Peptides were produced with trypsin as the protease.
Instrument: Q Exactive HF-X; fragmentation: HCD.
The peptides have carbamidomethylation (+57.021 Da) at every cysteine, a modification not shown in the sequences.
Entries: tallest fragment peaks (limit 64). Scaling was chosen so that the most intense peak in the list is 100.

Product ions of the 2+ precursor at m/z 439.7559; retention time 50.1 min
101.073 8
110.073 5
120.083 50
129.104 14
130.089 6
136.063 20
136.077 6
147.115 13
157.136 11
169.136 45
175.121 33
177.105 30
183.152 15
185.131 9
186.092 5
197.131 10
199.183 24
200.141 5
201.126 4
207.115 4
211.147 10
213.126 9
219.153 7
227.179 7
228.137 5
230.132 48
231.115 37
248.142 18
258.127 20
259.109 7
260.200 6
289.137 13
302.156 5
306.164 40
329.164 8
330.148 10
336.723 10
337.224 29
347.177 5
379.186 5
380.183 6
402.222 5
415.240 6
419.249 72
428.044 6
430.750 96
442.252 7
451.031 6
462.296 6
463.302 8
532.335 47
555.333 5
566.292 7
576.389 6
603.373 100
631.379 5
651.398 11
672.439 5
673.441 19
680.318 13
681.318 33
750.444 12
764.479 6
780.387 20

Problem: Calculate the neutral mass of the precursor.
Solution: 877.497 Da. Working: subtract the proton mass 1.00728 from the m/z, then multiply by 2.

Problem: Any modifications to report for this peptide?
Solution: The answer is no.

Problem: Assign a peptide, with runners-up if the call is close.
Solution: QFALIMR
How sure: 0.99

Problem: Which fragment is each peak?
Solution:
| m/z | ion |
|---|---|
| 101.07 | a1 |
| 120.08 | immonium F |
| 157.14 | internal AL-CO |
| 175.12 | y1 |
| 185.13 | internal AL |
| 199.18 | internal LI-CO |
| 227.18 | internal LI |
| 248.14 | a2 |
| 258.13 | b2-H2O |
| 259.11 | b2-NH3 |
| 289.14 | y2-NH3 |
| 306.16 | y2 |
| 329.16 | b3-H2O |
| 330.15 | b3-NH3 |
| 347.18 | b3 |
| 402.22 | y3-NH3 |
| 419.25 | y3 |
| 430.75 | prec-H2O 2+ |
| 442.25 | b4-H2O |
| 532.34 | y4 |
| 555.33 | b5-H2O |
| 603.37 | y5 |
| 750.44 | y6 |
Probable co-eluting peptide: GFPLLTTK (2+), giving y1 147.12, b3 302.16, b4 415.24, y4 462.30, y6 672.44